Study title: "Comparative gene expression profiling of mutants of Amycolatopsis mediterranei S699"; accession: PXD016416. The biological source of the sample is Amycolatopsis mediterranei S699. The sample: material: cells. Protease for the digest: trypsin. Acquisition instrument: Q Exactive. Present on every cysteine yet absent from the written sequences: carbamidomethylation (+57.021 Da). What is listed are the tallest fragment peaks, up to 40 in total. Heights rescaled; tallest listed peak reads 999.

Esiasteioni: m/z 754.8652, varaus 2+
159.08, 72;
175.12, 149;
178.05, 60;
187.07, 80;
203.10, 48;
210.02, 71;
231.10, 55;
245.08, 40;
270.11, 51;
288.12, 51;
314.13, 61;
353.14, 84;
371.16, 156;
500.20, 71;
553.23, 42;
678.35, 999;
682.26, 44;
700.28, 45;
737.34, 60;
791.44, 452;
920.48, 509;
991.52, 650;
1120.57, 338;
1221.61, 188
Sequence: DATTEAELPTAYAR
Certainty: firm, 99%
Alternative assignments: none found
Elemental formula: C64H101N17O25
Calculated mass: 1507.7155 Da
Share of listed intensity explained: 89%
Bonds covered: 8 of 13
Species: Amycolatopsis mediterranei
Stretches of unproven order: D1-A2, P9-A13
Fragment ions: 159.08 -> a2; 175.12 -> y1; 187.07 -> b2; 203.10 -> int. TT; 231.10 -> int. TE; 270.11 -> b3-18; 288.12 -> b3; 371.16 -> b4-18; 500.20 -> b5-18; 678.35 -> y6; 700.28 -> b7-18; 791.44 -> y7; 920.48 -> y8; 991.52 -> y9; 1120.57 -> y10; 1221.61 -> y11